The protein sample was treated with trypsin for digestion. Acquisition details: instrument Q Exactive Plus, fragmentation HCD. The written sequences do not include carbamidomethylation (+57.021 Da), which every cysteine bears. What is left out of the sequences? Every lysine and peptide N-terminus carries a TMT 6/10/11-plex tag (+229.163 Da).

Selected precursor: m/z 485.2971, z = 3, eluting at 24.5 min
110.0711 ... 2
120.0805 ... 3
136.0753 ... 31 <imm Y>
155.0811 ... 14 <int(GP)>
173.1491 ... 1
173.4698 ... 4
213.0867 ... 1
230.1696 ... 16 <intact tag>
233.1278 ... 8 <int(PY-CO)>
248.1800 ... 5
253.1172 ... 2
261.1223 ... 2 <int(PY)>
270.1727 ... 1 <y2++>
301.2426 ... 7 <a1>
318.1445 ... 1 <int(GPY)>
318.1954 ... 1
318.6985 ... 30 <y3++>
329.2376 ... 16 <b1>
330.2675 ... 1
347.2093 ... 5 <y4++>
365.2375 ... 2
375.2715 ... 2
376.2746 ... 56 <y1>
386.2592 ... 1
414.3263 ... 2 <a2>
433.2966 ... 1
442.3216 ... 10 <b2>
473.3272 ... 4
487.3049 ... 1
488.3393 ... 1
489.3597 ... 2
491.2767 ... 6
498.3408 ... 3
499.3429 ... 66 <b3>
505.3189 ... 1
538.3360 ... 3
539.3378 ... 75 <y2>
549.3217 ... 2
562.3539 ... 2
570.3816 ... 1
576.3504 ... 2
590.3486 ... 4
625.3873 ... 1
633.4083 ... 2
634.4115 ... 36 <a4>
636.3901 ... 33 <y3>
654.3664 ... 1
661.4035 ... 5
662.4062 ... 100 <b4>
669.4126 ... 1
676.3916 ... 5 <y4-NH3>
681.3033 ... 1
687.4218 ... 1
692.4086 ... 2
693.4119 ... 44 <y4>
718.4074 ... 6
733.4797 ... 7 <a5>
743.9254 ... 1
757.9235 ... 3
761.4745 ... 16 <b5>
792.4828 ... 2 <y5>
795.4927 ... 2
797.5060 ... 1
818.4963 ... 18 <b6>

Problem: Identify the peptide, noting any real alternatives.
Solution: VIGYVGPYK - 99%

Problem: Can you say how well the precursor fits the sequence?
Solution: The calculated m/z comes out at 485.2988, for an error of -3.5 ppm.

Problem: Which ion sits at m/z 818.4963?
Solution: m/z 818.4963 is labelled b6, which refers to the first 6 residues (VIGYVG), charge 1+.

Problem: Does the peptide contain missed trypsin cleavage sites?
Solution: No, none.